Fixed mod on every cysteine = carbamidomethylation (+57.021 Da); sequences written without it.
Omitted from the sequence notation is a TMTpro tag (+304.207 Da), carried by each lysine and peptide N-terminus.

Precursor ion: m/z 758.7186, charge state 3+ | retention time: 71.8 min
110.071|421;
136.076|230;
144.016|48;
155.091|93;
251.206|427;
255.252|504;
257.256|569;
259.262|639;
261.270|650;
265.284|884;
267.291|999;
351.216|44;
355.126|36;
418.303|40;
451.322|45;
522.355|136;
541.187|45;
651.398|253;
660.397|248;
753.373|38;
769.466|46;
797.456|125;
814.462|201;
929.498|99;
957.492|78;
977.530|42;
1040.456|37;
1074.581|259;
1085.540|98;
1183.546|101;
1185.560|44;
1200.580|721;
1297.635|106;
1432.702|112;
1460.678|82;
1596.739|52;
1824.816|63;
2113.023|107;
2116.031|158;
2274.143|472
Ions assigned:
- 451.32: y1
- 522.36: y2
- 651.40: y3
- 814.46: y4
- 977.53: y5
- 1074.58: y6
- 418.30: b1
- 660.40: b3
- 797.46: b4
- 957.49: b5
- 1085.54: b6
- 1200.58: b7
- 1297.64: b8
- 1460.68: b9
- 1596.74: y10-18
- 1183.55: b7-17
- 769.47: a4
- 929.50: a5
- 1432.70: a9
- 2274.14: p
- 110.07: imm H
- 136.08: imm Y
Top candidate: IQNHCQDPYYEAK, probability 99%
Mods: only the fixed ones
Error: -2.5 ppm
Explained intensity: 42%
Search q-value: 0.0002
Observed mass: 2273.134 Da

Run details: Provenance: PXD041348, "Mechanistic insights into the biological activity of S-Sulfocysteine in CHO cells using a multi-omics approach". The sample was sourced from Cricetulus griseus. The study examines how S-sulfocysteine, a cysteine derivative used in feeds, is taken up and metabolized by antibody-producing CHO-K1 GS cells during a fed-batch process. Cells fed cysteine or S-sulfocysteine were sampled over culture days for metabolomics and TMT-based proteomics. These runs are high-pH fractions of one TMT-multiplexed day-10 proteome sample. Recorded for this sample: run type: fraction series; strain: CHO-K1 GS; material: cells; extract: tryptic peptides, high pH reversed-phase fraction; fraction: fraction 2. Digested with trypsin. Acquired on timsTOF Pro.